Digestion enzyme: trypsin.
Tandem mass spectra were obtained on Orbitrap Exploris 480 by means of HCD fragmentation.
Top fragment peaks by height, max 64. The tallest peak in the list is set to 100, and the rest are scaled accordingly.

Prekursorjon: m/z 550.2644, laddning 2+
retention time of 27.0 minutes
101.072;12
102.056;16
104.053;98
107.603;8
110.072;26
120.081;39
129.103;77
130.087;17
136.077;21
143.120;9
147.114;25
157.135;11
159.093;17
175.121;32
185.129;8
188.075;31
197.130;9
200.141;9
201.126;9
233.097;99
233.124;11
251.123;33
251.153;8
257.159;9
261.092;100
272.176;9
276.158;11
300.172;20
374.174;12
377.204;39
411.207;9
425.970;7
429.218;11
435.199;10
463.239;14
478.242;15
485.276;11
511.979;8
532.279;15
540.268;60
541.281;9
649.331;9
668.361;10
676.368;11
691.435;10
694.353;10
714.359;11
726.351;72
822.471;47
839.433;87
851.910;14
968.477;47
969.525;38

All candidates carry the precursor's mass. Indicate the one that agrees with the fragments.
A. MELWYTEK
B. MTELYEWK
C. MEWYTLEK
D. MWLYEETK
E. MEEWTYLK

(A)
Number of matched b and y ions: 9 for A, 3 for B, 5 for C, 3 for D and 4 for E.

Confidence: 99%
Explained peaks: imm(E) (102.06), imm(M) (104.05), y1-H2O (129.10), y1-NH3 (130.09), imm(Y) (136.08), y1 (147.11), imm(W) (159.09), a2 (233.10), b2 (261.09), int(LW-CO) (272.18), y2 (276.16), int(LW) (300.17), b3 (374.17), y3 (377.20), y6-H2O++ (411.21), int(ELW) (429.22), int(LWY) (463.24), y4 (540.27), y5 (726.35), y6 (839.43), y7 (968.48)